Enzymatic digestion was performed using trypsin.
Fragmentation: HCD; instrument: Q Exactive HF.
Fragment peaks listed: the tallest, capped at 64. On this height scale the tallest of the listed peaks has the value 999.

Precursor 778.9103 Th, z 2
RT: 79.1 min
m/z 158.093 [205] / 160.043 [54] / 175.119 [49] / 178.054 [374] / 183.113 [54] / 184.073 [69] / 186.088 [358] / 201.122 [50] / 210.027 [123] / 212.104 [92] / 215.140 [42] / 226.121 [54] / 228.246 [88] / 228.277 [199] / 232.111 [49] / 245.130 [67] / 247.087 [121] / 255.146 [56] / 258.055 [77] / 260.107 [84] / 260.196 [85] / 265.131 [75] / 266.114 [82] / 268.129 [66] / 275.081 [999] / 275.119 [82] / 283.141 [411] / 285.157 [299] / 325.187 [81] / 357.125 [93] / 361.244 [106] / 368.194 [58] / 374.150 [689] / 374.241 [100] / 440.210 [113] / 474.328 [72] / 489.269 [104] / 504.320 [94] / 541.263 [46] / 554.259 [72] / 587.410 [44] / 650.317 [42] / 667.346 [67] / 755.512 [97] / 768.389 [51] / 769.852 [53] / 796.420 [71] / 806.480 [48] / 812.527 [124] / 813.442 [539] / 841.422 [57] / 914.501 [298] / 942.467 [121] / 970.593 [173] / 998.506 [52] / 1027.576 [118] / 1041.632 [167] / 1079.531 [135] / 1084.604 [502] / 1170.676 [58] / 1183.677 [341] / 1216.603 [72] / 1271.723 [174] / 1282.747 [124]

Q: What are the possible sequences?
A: NC(cam)VVGITPNIDNIK (0.99)

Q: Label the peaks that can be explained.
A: internal PN = 212.104; internal IT = 215.140; internal C(cam)V-CO = 232.111; a(2) = 247.087; b(2)-NH3 = 258.055; internal C(cam)V = 260.107; y(2) = 260.196; b(2) = 275.081; internal PNI = 325.187; b(3)-NH3 = 357.125; b(3) = 374.150; y(3) = 374.241; y(4) = 489.269; internal PNIDN = 554.259; internal PNIDNI = 667.346; y(7)-NH3 = 796.420; y(7) = 813.442; b(8) = 841.422; y(8) = 914.501; y(9) = 1027.576; y(10) = 1084.604; y(11) = 1183.677; y(12) = 1282.747
Probably co-isolated: NAVTEAGTGPALITIK/2 at m/z 778.44, with b(2) = 186.088; b(3) = 285.157; y(3) = 361.244; y(4) = 474.328; y(5) = 587.410; y(8) = 812.527; y(10) = 970.593; y(11) = 1041.632; y(12) = 1170.676; y(13) = 1271.723